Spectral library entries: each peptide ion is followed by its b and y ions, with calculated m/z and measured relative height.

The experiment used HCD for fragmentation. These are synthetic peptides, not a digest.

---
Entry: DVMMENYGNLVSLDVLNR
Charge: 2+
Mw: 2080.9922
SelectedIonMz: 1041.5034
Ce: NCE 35
mz_array: [175.119,215.103,289.162,346.143,402.246,477.184,501.314,606.226,616.341,720.269,729.425,816.457,883.332,915.526,1028.610,1142.653,1167.481,1199.674,1362.738,1476.781,1605.823]
intensity_array: [227,499,164,543,271,95,471,78,315,24,148,999,99,512,205,120,35,593,157,117,49]
annotation: ["y1","b2","y2","b3","y3","b4","y4","b5","y5","b6","y6","y7","b7","y8","y9","y10","b10","y11","y12","y13","y14"]

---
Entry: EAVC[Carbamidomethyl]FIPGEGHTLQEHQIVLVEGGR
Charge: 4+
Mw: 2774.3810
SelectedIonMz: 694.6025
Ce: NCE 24
mz_array: [175.119,201.087,289.162,300.155,418.204,460.186,485.788,493.276,517.273,554.317,572.644,591.652,599.271,607.254,618.838,630.357,634.666,653.673,682.868,682.995,686.024,716.018,720.339,723.719,729.425,739.410,772.741,789.934,826.085,842.509,858.463,859.108,874.413,886.974,951.495,970.568,980.006,1028.532,1085.074,1158.608]
intensity_array: [3,141,17,47,15,13,4,2,23,10,3,11,2,12,3,36,2,20,5,2,999,2,10,243,45,10,147,18,232,37,13,41,8,20,4,11,12,259,14,7]
annotation: ["y1","b2","y3","b3","y4","b4","y9^2+","y13^3+","y5","y10^2+","y15^3+","y16^3+","b11^2+","b5","y11^2+","y6","y17^3+","y18^3+","y12^2+","b18^3+","y19^3+","b19^3+","b6","y20^3+","y7","y13^2+","y21^3+","y14^2+","y22^3+","y8","y15^2+","y23^3+","b8","y16^2+","y17^2+","y9","y18^2+","y19^2+","y20^2+","y21^2+"]

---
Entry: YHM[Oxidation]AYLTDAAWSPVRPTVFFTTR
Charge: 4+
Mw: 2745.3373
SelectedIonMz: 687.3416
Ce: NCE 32
mz_array: [175.119,301.130,341.636,377.214,398.178,440.919,448.165,448.702,506.216,519.202,524.283,541.734,562.814,612.348,660.875,671.351,682.265,704.391,795.349,797.430,832.949,868.468,925.981,968.520,976.505,1011.424,1082.461,1153.498]
intensity_array: [71,63,15,30,43,26,53,25,112,98,32,56,22,16,731,62,177,966,127,999,341,159,146,88,86,93,65,117]
annotation: ["y1","b2","b5^2+","y3","b6^2+","y11^3+","b3","b7^2+","b8^2+","b4","y4","b9^2+","y9^2+","y10^2+","y11^2+","y5","b5","y12^2+","b6","y13^2+","y14^2+","y15^2+","y16^2+","y8","y17^2+","b8","b9","b10"]

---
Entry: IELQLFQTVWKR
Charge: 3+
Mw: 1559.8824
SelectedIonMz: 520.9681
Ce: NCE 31
mz_array: [175.119,243.134,245.150,294.684,303.214,345.208,356.218,409.238,482.772,484.277,489.293,539.314,588.362,597.361,603.343,659.885,689.409,724.406,744.429,817.468,872.488,964.536,973.535,1077.620,1205.679]
intensity_array: [148,947,10,11,84,22,65,65,252,97,279,487,135,40,377,999,308,462,10,276,2,318,2,270,30]
annotation: ["y1","b2","y3^2+","y4^2+","y2","y5^2+","b3","y6^2+","y7^2+","b4","y3","y8^2+","y4","b5","y9^2+","y10^2+","y5","y11^2+","b6","y6","b7","y7","b8","y8","y9"]

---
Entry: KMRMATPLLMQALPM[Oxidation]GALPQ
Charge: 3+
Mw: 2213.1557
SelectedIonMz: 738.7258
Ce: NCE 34
mz_array: [147.076,244.129,357.213,408.715,416.244,465.257,521.799,587.319,618.321,651.348,686.867,719.369,729.360,743.409,865.453,893.964,929.482,929.506,1042.590,1173.630,1301.689,1372.726,1485.810]
intensity_array: [248,999,34,11,10,27,49,24,8,59,100,20,25,55,8,16,45,45,45,30,18,33,119]
annotation: ["y1","y2","y3","b7^2+","b3","b8^2+","b9^2+","b10^2+","b5","b11^2+","b12^2+","b6","y7","b13^2+","b15^2+","b16^2+","b17^2+","b8","b9","b10","b11","b12","b13"]

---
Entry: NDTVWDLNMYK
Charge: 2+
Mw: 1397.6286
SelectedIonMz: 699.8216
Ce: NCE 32
mz_array: [147.113,230.077,310.176,331.125,430.193,441.217,485.229,534.763,555.260,616.273,668.344,783.371,844.384,969.450,1068.518,1169.566,1284.593]
intensity_array: [104,601,177,293,28,148,16,7,210,22,302,349,8,999,285,164,17]
annotation: ["y1","b2","y2","b3","b4","y3","y7^2+","y8^2+","y4","b5","y5","y6","b7","y7","y8","y9","y10"]

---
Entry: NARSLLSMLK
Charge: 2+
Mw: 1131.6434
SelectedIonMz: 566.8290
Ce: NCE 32
mz_array: [147.113,186.087,260.197,328.198,342.188,371.714,391.237,429.220,437.234,478.269,493.776,509.808,542.305,591.353,655.389,704.438,742.421,791.470,873.461,947.571,986.545]
intensity_array: [646,21,389,9,42,92,86,17,25,111,13,24,72,42,174,17,523,54,999,13,541]
annotation: ["y1","b2","y2","b6^2+","b3","b7^2+","y3","b4","b8^2+","y4","b9^2+","y9^2+","b5","y5","b6","y6","b7","y7","b8","y8","b9"]

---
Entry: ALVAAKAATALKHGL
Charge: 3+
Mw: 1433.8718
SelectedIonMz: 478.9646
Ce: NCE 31
mz_array: [132.102,185.128,189.123,284.197,319.703,326.182,355.234,405.745,426.271,454.277,505.311,540.830,554.366,567.361,576.348,623.885,625.403,625.883,638.398,652.396,682.425,696.440,739.446,797.488,810.483,868.525,881.520,1009.615,1080.652]
intensity_array: [119,580,38,108,29,315,24,8,13,96,148,250,10,138,761,3,19,999,82,4,55,14,79,31,96,5,129,15,12]
annotation: ["y1","b2","y2","b3","y6^2+","y3","b4","y8^2+","b5","y4","y10^2+","y11^2+","b6","y5","y12^2+","b13^2+","b7","y13^2+","y6","b14^2+","y14^2+","b8","y7","b9","y8","b10","y9","y10","y11"]

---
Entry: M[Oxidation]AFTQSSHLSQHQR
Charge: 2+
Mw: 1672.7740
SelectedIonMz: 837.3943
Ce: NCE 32
mz_array: [175.119,219.080,303.178,366.148,440.236,453.239,467.196,568.295,654.824,655.327,728.358,763.877,768.411,905.470,992.502,1019.461,1079.534,1207.593,1308.640,1455.709]
intensity_array: [211,425,260,393,280,107,101,257,375,999,424,138,411,467,378,106,743,389,417,167]
annotation: ["y1","b2","y2","b3","y3","y7^2+","b4","y4","y11^2+","y5","y12^2+","y13^2+","y6","y7","y8","b9","y9","y10","y11","y12"]

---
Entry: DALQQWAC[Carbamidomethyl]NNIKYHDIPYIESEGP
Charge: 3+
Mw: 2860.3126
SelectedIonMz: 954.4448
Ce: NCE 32
mz_array: [116.071,173.092,187.071,300.155,302.135,389.167,428.214,556.273,742.352,813.389,891.409,929.420,985.963,1116.021]
intensity_array: [791,999,188,183,43,29,109,94,55,30,47,86,59,23]
annotation: ["y1","y2","b2","b3","y3","y4","b4","b5","b6","b7","y8","b15^2+","b16^2+","b18^2+"]

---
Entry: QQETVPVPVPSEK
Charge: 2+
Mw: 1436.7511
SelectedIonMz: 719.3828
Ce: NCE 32
mz_array: [147.113,257.124,276.155,328.684,363.187,386.167,426.745,460.240,476.279,487.215,559.309,586.283,656.361,683.336,755.430,782.404,852.483,951.551,1052.599,1181.641]
intensity_array: [31,115,37,7,51,44,13,999,8,33,21,22,643,8,42,7,826,78,61,93]
annotation: ["y1","b2","y2","y6^2+","y3","b3","y8^2+","y4","y9^2+","b4","y5","b5","y6","b6","y7","b7","y8","y9","y10","y11"]

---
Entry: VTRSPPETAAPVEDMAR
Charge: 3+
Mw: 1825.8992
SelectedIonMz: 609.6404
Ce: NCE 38
mz_array: [175.119,201.123,246.156,271.158,319.685,357.224,377.197,409.197,434.730,444.257,492.223,541.309,621.266,668.349,720.334,767.405,817.387,868.452,888.424,939.489,1010.527]
intensity_array: [340,100,39,87,35,78,329,223,45,75,129,22,351,103,315,204,999,113,122,99,103]
annotation: ["y1","b2","y2","b5^2+","b6^2+","b3","y3","y7^2+","b8^2+","b4","y4","b5","y5","b13^2+","y6","b7","y7","b8","y8","b9","b10"]

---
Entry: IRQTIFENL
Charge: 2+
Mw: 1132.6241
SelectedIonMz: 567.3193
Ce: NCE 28
mz_array: [132.102,246.145,250.153,270.192,306.695,375.187,380.229,398.251,444.751,499.299,501.772,510.777,522.256,612.383,635.340,759.451,888.494,1002.537,1020.547]
intensity_array: [149,404,5,59,30,49,52,35,74,166,48,9,64,999,8,709,878,290,20]
annotation: ["y1","y2","b4^2+","b2","b5^2+","y3","b6^2+","b3","b7^2+","b4","b8^2+","y8^2+","y4","b5","y5","b6","b7","b8","y8"]

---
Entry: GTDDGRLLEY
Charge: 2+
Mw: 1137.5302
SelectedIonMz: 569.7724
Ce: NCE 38
mz_array: [159.076,182.081,274.103,301.630,311.124,358.172,389.130,424.208,446.152,479.235,537.292,602.253,693.393,715.337,750.414,828.421,865.441,957.464,980.468]
intensity_array: [338,999,28,7,35,10,23,13,9,7,7,392,35,342,697,351,537,395,839]
annotation: ["b2","y1","b3","b6^2+","y2","b7^2+","b4","y3","b5","b9^2+","y4","b6","y5","b7","y6","b8","y7","b9","y8"]